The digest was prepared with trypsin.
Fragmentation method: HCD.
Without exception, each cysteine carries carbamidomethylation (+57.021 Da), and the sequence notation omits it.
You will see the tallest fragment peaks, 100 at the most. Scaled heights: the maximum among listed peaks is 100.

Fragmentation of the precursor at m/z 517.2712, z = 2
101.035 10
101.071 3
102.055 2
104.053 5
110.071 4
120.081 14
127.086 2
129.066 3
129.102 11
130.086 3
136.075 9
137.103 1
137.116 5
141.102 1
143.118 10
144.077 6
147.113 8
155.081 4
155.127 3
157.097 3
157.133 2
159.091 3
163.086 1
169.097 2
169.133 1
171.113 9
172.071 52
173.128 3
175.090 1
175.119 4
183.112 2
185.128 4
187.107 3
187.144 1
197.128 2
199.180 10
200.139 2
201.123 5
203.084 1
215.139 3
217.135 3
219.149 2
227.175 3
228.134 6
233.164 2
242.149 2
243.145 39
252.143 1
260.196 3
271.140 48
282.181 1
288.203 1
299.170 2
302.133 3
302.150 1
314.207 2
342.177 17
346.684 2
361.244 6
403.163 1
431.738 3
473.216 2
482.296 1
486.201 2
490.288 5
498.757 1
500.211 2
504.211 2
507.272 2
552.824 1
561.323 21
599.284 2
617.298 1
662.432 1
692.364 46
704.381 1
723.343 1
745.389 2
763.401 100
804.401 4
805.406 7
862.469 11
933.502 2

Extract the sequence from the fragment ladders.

The precursor sits at m/z 517.2712 with charge 2+, so the neutral mass is 1032.528 Da.

Reading the y ions from the C-terminus, with water plus a proton (19.018) as the start:
y1 147.113: +128.095 = K
y2 260.196: +113.083 = L/I
y3 361.244: +101.048 = T
y4 490.288: +129.044 = E
y5 561.323: +71.035 = A
y6 692.364: +131.041 = M
y7 763.401: +71.037 = A
y8 862.469: +99.068 = V
y9 933.502: +71.033 = A
Going from the last y ion to the whole peptide (MH+): 100.03 = G with the terminal +43.01

b fragments, read from the N-terminus, starting with one proton (1.007):
b1 101.035: +100.028 = G with the terminal +43.01
b2 172.071: +71.036 = A
b3 271.140: +99.069 = V
b4 342.177: +71.037 = A
b5 473.216: +131.039 = M

Peptide: (carb)-GAVAMAETLK | calculated mass: 1032.527 Da. The masses do not tell L from I, so that choice is not read from the ladders.

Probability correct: 0.99
Annotated peaks:
y7	763.401
b2	172.071
b3	271.140
y6	692.364
a3	243.145
y5	561.323
b4	342.177
y8	862.469
y1-H2O	129.102
b1	101.035
int. AV-CO	143.118
int. AV	171.113
y1	147.113
y3	361.244
a2	144.077
y4	490.288
immonium M	104.053
y1-NH3	130.086
y2	260.196
int. AET	302.133
y8²⁺	431.738
int. TL	215.139
immonium E	102.055
y7-H2O	745.389
b5	473.216
y9	933.502
int. TL-H2O	197.128
int. AVA	242.149
y6²⁺	346.684
int. AM-CO	175.090
int. TL-CO	187.144
int. AM	203.084
int. AMAE	403.163